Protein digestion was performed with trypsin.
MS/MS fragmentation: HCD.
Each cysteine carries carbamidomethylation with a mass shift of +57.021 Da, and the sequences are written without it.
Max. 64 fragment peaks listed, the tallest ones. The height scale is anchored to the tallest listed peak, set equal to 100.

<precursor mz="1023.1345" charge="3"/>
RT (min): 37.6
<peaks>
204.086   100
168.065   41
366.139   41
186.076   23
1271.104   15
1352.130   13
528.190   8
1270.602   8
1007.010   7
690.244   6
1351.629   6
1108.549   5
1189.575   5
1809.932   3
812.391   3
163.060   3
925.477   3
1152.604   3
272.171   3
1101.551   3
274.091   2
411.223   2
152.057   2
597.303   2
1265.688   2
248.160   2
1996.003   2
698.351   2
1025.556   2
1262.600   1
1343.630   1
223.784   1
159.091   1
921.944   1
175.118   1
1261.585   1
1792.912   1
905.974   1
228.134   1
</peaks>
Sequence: LN[+1257.4494]DTTLQVLNTWYTK, probability 90%
Modified residues: an N-glycan of composition HexNAc3Hex4 on N2
Calculated monoisotopic mass: 3066.3803 Da
Mass error: +0.5 ppm
Intensity explained: 90%
Cleavages seen: 9 of 14
Order not fixed by the main ion series: L1-N2, D3-T5, Q7-V8, T14-K15
Matched peaks: 159.091 immonium W, 168.065 HexNAc-2H2O, 186.076 HexNAc-H2O, 204.086 HexNAc, 228.134 b2, 248.160 y2, 366.139 HexHexNAc, 411.223 y3, 528.190 Hex2HexNAc, 597.303 y4, 698.351 y5, 812.391 y6, 925.477 y7, 1007.010 Y1^2, 1108.549 Y2^2, 1152.604 y9, 1189.575 Y3^2, 1265.688 y10, 1270.602 Y4^2, 1271.104 Y4^2 isotope, 1351.629 Y5^2, 1352.130 Y5^2 isotope, 1809.932 Y0